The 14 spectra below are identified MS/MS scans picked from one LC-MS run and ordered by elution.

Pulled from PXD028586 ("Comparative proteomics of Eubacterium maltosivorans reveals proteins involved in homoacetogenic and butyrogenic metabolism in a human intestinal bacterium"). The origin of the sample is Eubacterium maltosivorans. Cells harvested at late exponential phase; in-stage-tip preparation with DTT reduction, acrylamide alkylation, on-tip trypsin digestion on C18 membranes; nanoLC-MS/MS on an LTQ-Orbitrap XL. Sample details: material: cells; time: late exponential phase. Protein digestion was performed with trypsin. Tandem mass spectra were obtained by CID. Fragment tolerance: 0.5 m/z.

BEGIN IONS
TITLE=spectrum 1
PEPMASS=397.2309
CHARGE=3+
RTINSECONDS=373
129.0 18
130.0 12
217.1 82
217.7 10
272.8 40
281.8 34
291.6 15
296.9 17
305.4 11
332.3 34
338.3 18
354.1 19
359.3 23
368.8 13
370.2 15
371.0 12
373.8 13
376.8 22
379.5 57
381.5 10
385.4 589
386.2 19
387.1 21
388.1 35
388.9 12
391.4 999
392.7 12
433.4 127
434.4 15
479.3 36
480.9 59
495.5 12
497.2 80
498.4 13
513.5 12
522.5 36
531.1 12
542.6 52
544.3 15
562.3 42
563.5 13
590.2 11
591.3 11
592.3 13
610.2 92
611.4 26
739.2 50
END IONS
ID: EGKVTLETGKK
Estimated confidence: 99%
Close rivals: nothing close
Source protein: Pyruvate kinase (pyk, A0A4P9C721)
Fragment assignments: 332.3 -> y3 | 433.4 -> y4 | 217.1 -> y4++ | 562.3 -> y5 | 281.8 -> y5++ | 379.5 -> b7++ | 272.8 -> y5-H2O++ | 497.2 -> b5-H2O | 610.2 -> b6-H2O | 391.4 -> p-H2O+++ | 434.4 -> y4 isotope | 498.4 -> b5-H2O isotope

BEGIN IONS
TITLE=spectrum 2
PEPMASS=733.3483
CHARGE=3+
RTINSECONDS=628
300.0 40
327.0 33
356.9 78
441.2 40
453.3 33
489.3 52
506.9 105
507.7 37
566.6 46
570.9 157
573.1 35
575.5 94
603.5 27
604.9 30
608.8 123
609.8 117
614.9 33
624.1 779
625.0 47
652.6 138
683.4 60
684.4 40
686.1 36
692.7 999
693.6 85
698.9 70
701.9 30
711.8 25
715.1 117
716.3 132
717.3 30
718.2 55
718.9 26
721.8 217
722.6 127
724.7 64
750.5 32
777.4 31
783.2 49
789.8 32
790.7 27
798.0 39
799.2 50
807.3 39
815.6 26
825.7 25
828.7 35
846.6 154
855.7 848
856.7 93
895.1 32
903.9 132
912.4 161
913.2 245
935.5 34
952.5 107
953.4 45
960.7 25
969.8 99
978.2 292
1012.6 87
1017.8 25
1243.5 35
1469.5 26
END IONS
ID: GSVMNPNDHPHGGGEGRAPVGR
Estimated confidence: 90%
Close rivals: nothing close
Source protein: Large ribosomal subunit protein uL2 (rplB, A0A4V1GM18)
Fragment assignments: 506.9 -> y11++ | 575.5 -> y12++ | 624.1 -> y13++ | 692.7 -> y14++ | 855.7 -> y17++ | 570.9 -> y17+++ | 912.4 -> y18++ | 608.8 -> y18+++ | 978.2 -> y19++ | 652.6 -> y19+++ | 489.3 -> b5 | 952.5 -> b9 | 1243.5 -> b12 | 846.6 -> y17-H2O++ | 1469.5 -> b15-NH3 | 903.9 -> y18-NH3++ or y18-H2O++ | 1012.6 -> y11 or b21++ | 953.4 -> b9 isotope

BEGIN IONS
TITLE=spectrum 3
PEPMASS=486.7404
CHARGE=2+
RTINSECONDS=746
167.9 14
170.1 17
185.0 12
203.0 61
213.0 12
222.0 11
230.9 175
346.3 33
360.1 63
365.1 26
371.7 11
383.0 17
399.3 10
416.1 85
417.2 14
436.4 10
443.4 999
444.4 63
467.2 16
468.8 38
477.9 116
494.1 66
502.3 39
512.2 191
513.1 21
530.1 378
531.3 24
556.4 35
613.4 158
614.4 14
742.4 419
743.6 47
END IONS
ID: TEEGLPGNR
Estimated confidence: 99%
Close rivals: nothing close
Source protein: 2-methylserine hydroxymethyltransferase (mshmt, A0A4P9CBU7)
Fragment assignments: 346.3 -> y3 | 443.4 -> y4 | 556.4 -> y5 | 613.4 -> y6 | 742.4 -> y7 | 230.9 -> b2 | 360.1 -> b3 | 530.1 -> b5 | 512.2 -> b5-H2O | 203.0 -> a2 | 502.3 -> a5 | 477.9 -> p-H2O++ | 444.4 -> y4 isotope | 513.1 -> b5-H2O isotope | 531.3 -> b5 isotope | 614.4 -> y6 isotope | 743.6 -> y7 isotope

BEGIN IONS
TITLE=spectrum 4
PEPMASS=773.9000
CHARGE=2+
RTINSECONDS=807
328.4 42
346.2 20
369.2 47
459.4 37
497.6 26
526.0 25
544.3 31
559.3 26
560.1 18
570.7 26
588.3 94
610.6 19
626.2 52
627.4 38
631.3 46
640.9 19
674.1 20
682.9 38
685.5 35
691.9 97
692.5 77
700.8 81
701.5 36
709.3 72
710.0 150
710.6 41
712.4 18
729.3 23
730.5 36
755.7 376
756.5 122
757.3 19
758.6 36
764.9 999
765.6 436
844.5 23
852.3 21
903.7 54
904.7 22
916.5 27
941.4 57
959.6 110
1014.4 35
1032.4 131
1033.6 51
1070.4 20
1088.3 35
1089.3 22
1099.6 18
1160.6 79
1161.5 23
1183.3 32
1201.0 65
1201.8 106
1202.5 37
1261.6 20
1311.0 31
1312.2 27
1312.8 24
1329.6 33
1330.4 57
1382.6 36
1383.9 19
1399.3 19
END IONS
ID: EGVTKEEADEIKAK
Estimated confidence: 99%
Close rivals: nothing close
Source protein: Large ribosomal subunit protein bL12 (rplL, A0A4V1GMH2)
Fragment assignments: 346.2 -> y3 | 459.4 -> y4 | 588.3 -> y5 | 903.7 -> y8 | 1032.4 -> y9 | 1160.6 -> y10 | 1261.6 -> y11 | 844.5 -> b8 | 959.6 -> b9 | 1201.8 -> b11 | 1329.6 -> b12 | 328.4 -> y3-H2O | 685.5 -> y6-H2O | 1014.4 -> y9-H2O | 369.2 -> b4-H2O | 941.4 -> b9-H2O | 1070.4 -> b10-H2O | 1312.8 -> b12-NH3 | 1382.6 -> b13-H2O | 691.9 -> b13-H2O++ | 700.8 -> b13++ or y13-H2O++ | 756.5 -> y7-H2O or b7-NH3 | 764.9 -> p-H2O++ | 904.7 -> y8 isotope | 1033.6 -> y9 isotope | 1161.5 -> y10 isotope

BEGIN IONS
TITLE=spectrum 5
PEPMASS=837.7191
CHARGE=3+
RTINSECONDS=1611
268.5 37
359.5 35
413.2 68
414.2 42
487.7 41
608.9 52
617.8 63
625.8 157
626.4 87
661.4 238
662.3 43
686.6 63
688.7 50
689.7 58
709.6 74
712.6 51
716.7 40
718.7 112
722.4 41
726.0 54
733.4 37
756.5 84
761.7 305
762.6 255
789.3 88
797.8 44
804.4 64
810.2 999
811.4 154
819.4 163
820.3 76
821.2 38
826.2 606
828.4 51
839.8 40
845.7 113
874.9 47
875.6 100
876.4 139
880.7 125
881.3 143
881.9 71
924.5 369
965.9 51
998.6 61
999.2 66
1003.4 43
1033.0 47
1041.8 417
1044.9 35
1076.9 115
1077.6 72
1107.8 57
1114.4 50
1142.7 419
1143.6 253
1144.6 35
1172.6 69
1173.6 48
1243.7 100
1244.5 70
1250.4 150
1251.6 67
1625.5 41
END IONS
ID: QVMASM(ox)SAAPAEAPSC(pam)AC(pam)GDKVTK
Estimated confidence: 98%
Close rivals: nothing close
Source protein: Propanediol dehydratase small subunit PduE (pduE, A0A4V1GM22)
Fragment assignments: 1250.4 -> y11 | 625.8 -> y11++ | 661.4 -> y12++ | 726.0 -> y13++ | 761.7 -> y14++ | 810.2 -> y15++ | 881.3 -> y17++ | 924.5 -> y18++ | 1041.8 -> y20++ | 1076.9 -> y21++ | 718.7 -> y21+++ | 1142.7 -> y22++ | 413.2 -> b4-NH3 | 733.4 -> b7-H2O | 876.4 -> b9-NH3 | 1172.6 -> b12-H2O | 1243.7 -> b13-H2O | 845.7 -> y16++ or b17++ | 875.6 -> y8-NH3 or b9-H2O | 1173.6 -> b12-H2O isotope | 1251.6 -> y11 isotope

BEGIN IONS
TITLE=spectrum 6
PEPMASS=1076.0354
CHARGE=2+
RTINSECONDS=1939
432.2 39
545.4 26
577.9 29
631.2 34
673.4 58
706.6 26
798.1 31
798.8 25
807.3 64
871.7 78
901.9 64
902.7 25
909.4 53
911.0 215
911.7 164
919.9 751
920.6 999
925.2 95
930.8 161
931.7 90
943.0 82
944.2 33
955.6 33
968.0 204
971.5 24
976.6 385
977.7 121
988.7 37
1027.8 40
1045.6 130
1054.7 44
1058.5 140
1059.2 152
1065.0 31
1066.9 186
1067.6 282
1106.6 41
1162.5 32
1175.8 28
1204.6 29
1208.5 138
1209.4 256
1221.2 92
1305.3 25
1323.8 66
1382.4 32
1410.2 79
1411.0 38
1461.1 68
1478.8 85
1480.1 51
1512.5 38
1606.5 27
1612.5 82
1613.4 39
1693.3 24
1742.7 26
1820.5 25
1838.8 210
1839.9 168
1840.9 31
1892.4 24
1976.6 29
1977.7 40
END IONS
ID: AQIPETTSDYDKEKLQER
Estimated confidence: 99%
Close rivals: nothing close
Source protein: Chaperonin GroEL (groL, A0A4P9CBZ7)
Fragment assignments: 432.2 -> y3 | 545.4 -> y4 | 673.4 -> y5 | 1045.6 -> y8 | 1208.5 -> y9 | 1612.5 -> y13 | 1838.8 -> y15 | 919.9 -> y15++ | 976.6 -> y16++ | 943.0 -> b9 | 1106.6 -> b10 | 1221.2 -> b11 | 1478.8 -> b13 | 1606.5 -> b14 | 1976.6 -> b17 | 911.0 -> y15-H2O++ | 925.2 -> b9-H2O | 1066.9 -> p-H2O++ | 1613.4 -> y13 isotope | 1839.9 -> y15 isotope | 1977.7 -> b17 isotope

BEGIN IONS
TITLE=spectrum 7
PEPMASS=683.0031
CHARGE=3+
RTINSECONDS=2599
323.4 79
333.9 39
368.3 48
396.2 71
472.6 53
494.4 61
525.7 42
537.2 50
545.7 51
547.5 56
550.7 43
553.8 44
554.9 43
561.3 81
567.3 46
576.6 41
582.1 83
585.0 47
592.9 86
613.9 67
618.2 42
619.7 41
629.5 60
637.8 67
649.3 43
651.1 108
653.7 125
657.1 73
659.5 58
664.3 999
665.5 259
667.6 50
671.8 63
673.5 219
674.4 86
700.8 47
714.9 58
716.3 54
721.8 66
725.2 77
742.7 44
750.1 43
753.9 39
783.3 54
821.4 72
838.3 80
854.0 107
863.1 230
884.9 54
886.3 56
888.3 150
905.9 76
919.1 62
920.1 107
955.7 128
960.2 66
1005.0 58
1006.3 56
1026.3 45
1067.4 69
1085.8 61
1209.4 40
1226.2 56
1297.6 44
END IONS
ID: HANPC(pam)GVASAETISEAYKK
Estimated confidence: 99%
Close rivals: nothing close
Source protein: Bifunctional purine biosynthesis protein PurH (purH, A0A4P9C793)
Fragment assignments: 725.2 -> y6 | 838.3 -> y7 | 1297.6 -> y12 | 649.3 -> y12++ | 863.1 -> y16++ | 920.1 -> y17++ | 955.7 -> y18++ | 651.1 -> b6 | 750.1 -> b7 | 1209.4 -> b12 | 561.3 -> y10-H2O++ | 854.0 -> y16-H2O++

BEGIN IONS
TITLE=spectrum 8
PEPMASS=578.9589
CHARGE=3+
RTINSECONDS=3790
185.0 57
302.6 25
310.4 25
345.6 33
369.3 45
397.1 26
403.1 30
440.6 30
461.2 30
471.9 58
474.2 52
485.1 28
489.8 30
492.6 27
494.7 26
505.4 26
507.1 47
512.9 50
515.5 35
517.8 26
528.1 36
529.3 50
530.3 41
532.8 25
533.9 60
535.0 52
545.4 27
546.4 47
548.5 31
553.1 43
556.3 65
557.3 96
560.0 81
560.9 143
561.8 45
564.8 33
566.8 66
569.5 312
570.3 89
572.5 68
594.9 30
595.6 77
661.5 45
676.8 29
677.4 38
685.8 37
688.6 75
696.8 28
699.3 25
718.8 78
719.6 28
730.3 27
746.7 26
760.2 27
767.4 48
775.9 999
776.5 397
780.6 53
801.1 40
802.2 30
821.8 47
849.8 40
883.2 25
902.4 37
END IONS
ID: AIDDMVADGTAAEISKK
Estimated confidence: 90%
Close rivals: nothing close
Source protein: Amino acid ABC transporter substrate-binding protein (CPZ25_014565, A0A4P9CA69)
Fragment assignments: 775.9 -> y15++ | 185.0 -> b2 | 557.3 -> b12-H2O++

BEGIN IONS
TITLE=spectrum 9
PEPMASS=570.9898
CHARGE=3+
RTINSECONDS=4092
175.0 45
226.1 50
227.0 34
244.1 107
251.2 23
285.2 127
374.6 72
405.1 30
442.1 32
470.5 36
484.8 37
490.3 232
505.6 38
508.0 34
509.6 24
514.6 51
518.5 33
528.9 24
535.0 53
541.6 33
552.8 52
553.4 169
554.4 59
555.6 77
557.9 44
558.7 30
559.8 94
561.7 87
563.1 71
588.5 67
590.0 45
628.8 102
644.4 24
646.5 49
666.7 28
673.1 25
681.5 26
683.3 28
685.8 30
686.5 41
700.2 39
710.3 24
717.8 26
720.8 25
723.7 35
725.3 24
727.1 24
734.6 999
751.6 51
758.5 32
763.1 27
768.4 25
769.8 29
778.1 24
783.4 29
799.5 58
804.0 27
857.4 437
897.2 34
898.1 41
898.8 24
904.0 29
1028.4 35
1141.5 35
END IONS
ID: NEPDPKFSLLPVAKR
Estimated confidence: 99%
Close rivals: nothing close
Source protein: Phosphoglycerate kinase (pgk, A0A4V1GMC8)
Fragment assignments: 628.8 -> y11++ | 734.6 -> y13++ | 490.3 -> y13+++ | 244.1 -> b2 | 681.5 -> b6 | 1028.4 -> b9 | 1141.5 -> b10 | 285.2 -> y2-H2O | 226.1 -> b2-H2O | 553.4 -> b5 or y5-NH3

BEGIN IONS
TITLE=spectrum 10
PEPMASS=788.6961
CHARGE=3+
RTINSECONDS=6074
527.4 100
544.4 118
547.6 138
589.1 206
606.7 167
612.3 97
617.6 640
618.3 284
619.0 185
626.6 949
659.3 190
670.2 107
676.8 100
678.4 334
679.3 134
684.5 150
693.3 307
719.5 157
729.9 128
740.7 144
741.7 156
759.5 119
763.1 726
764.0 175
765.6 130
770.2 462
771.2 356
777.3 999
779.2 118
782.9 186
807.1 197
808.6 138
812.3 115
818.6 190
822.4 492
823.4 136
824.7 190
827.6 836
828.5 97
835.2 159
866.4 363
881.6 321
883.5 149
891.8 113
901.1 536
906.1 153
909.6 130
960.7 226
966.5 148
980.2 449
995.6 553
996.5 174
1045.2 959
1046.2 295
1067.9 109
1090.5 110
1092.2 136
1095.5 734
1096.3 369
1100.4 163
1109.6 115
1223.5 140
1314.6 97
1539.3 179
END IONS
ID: QFGGC(pam)FESADQKEGMAAFLEK
Estimated confidence: 99%
Close rivals: nothing close
Source protein: short-chain-enoyl-CoA hydratase (CPZ25_015200, A0A4P9CAJ7)
Fragment assignments: 678.4 -> y6 | 866.4 -> y8 | 995.6 -> y9 | 626.6 -> y11++ | 719.5 -> y13++ | 763.1 -> y14++ | 827.6 -> y15++ | 901.1 -> y16++ | 659.3 -> y17+++ | 818.6 -> y15-H2O++ | 693.3 -> b6-H2O | 1223.5 -> b11-H2O | 612.3 -> b11-H2O++ | 906.1 -> b17-H2O++ | 812.3 -> a7 | 1045.2 -> y19++ or b19++ | 1109.6 -> b20++ or y20-H2O++ | 782.9 -> p-H2O+++ | 679.3 -> y6 isotope | 996.5 -> y9 isotope

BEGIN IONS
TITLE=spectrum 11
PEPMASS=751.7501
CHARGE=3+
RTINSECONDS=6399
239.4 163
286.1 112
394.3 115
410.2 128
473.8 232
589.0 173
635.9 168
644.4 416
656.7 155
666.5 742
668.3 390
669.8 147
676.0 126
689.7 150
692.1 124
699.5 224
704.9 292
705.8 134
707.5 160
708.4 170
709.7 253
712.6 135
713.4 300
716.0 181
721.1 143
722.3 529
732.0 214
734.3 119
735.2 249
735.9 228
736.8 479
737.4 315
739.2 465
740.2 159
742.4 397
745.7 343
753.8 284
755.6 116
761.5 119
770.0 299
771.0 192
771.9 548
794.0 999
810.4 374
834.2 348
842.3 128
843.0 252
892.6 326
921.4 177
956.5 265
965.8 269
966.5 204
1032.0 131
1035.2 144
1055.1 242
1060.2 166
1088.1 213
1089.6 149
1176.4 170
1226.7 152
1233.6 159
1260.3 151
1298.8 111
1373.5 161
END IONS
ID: IGDLAVVAAGVPLGVQGNTNM(ox)IK
Estimated confidence: 99%
Close rivals: nothing close
Source protein: Pyruvate kinase (pyk, A0A4P9C721)
Fragment assignments: 921.4 -> y8 | 644.4 -> y12++ | 722.3 -> y14++ | 843.0 -> y17++ | 892.6 -> y18++ | 286.1 -> b3 | 668.3 -> b7 | 739.2 -> b8 | 810.4 -> b9 | 966.5 -> b11 | 589.0 -> b13++ | 1233.6 -> b14 | 745.7 -> p-H2O+++ | 740.2 -> b8 isotope

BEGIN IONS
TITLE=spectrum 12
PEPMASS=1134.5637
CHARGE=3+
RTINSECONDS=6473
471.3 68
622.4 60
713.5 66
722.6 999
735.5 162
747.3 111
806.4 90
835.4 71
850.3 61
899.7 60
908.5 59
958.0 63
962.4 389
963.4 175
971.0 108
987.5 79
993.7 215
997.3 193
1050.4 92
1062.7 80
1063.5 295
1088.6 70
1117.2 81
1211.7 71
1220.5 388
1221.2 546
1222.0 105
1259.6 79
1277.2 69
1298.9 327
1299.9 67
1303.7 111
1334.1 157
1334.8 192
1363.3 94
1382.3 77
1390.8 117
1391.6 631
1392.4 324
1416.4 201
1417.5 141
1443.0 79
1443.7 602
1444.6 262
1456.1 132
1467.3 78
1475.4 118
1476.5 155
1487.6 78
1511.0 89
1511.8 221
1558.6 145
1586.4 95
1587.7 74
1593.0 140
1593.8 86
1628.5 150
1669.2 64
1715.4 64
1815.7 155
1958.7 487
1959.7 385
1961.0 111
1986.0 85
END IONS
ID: SQFEKGEGVPMLIAVEQDPSGNTHDIGLAYAK
Estimated confidence: 99%
Close rivals: nothing close
Source protein: Ketol-acid reductoisomerase (NADP(+)) (ilvC, A0A4P9C686)
Fragment assignments: 622.4 -> y6 | 850.3 -> y8 | 987.5 -> y9 | 1088.6 -> y10 | 1259.6 -> y12 | 1443.7 -> y14 | 722.6 -> y14++ | 1558.6 -> y15 | 1815.7 -> y17 | 908.5 -> y17++ | 958.0 -> y18++ | 993.7 -> y19++ | 1050.4 -> y20++ | 1220.5 -> y23++ | 1298.9 -> y25++ | 1363.3 -> y26++ | 1391.6 -> y27++ | 1456.1 -> y28++ | 806.4 -> b7 | 962.4 -> b9 | 1487.6 -> b14 | 1958.7 -> b18 | 1334.1 -> b25++ | 1390.8 -> b26++ | 1475.4 -> b28++ | 1511.0 -> b29++ | 1593.0 -> b30++ | 1628.5 -> b31++ | 1211.7 -> y23-H2O++ | 735.5 -> y7 or b14-H2O++ | 971.0 -> b18-H2O++ or y28+++ | 963.4 -> b9 isotope | 1444.6 -> y14 isotope | 1959.7 -> b18 isotope

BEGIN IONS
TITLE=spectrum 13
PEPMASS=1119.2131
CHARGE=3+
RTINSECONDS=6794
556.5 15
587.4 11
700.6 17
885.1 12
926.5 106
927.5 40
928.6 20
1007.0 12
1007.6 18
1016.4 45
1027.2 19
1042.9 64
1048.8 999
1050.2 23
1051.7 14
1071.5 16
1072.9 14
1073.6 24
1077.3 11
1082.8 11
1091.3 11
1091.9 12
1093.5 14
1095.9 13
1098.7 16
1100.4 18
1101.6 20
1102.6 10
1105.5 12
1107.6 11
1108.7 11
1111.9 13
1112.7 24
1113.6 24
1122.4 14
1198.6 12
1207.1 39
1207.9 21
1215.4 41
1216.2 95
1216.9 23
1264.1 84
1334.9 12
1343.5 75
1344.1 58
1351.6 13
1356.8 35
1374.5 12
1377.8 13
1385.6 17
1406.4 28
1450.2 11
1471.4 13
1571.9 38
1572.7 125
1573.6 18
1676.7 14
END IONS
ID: NVPM(ox)NVGGGPLYGHSALGEDYVWPELAVNGAR
Estimated confidence: 90%
Close rivals: nothing close
Source protein: Uncharacterized protein (CPZ25_000625, A0A4P9C3F6)
Fragment assignments: 926.5 -> y9 | 1112.7 -> y10 | 1343.5 -> y26++ | 1571.9 -> y30++ | 1264.1 -> b24++ | 1356.8 -> y12-H2O | 927.5 -> y9 isotope

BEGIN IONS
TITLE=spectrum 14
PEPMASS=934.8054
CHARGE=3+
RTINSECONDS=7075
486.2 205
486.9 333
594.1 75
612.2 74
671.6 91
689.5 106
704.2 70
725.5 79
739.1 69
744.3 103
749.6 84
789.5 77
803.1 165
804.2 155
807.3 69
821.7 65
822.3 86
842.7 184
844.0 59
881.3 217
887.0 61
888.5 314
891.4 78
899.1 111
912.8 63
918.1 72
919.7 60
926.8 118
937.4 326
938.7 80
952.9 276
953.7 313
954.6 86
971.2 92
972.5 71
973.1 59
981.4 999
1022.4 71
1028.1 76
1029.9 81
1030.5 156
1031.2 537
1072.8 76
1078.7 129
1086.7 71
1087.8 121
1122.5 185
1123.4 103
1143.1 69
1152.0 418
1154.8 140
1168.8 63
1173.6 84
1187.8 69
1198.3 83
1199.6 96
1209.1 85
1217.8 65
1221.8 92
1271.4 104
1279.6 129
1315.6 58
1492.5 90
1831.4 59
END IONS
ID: TAADAAEIVGEGLQAFC(pam)IPGSVAEQRK
Estimated confidence: 90%
Close rivals: nothing close
Source protein: GGGtGRT protein (CPZ25_016665, A0A4V1GMD3)
Fragment assignments: 486.2 -> y9++ | 739.1 -> y13++ | 803.1 -> y14++ | 952.9 -> y17++ | 981.4 -> y18++ | 1030.5 -> y19++ | 1152.0 -> y21++ | 1315.6 -> y25++ | 842.7 -> b9 | 1086.7 -> b22++ | 1122.5 -> b23++ | 612.2 -> b7-H2O | 881.3 -> b10-H2O | 1028.1 -> b21-H2O++